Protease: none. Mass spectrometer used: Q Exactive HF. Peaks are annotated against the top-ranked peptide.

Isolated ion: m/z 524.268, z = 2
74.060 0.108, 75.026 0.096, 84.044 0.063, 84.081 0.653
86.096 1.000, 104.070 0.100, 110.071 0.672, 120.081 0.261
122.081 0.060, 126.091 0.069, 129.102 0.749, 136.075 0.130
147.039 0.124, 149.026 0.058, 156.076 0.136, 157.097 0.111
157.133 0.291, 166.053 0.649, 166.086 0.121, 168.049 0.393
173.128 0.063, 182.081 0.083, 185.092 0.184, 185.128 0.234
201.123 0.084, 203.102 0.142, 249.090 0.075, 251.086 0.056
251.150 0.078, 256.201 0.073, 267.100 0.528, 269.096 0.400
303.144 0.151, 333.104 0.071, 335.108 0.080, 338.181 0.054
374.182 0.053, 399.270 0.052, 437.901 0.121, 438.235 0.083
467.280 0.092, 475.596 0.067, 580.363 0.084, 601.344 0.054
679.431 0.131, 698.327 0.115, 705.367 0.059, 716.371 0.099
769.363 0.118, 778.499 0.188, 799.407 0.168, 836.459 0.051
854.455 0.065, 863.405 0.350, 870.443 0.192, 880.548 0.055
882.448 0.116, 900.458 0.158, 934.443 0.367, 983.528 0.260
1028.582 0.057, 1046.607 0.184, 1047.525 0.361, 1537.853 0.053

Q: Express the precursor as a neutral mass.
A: 1046.521 Da, where the mass equals 2 times (m/z − 1.00728).

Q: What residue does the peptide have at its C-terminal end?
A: Phenylalanine, symbol F.

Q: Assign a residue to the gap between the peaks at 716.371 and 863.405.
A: Here the gap is 147.034, a match for methionine (M) with oxidation with its residue mass of 147.035.

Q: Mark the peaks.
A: 166.086 -> y(1) +F, 303.144 -> y(2) +H, 374.182 -> y(3) +A, 601.344 -> y(5) +KV, 716.371 -> y(6) +D, 863.405 -> y(7) +M[Oxidation], 934.443 -> y(8) +A, 185.128 -> b(2) +LA, 882.448 -> b(8), 799.407 -> y(7)-CH4SO, 870.443 -> y(8)-CH4SO, 157.133 -> a(2), 854.455 -> a(8), 1047.525 -> p, 84.081 -> Imm-K-NH3, 86.096 -> Imm-L/I, 110.071 -> Imm-H, 120.081 -> Imm-F

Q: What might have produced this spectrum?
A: LAM[Oxidation]DKVAHF [firm]

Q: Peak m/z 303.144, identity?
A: m/z 303.144 represents y(2), namely the last 2 residues (HF), charge 1+.

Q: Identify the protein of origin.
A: Tectonic-like complex member MKS1 (MKS1, Q9NXB0, Homo sapiens), residues 363 to 371.

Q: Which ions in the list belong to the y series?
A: y1, y2, y3, y5, y6, y7 and y8.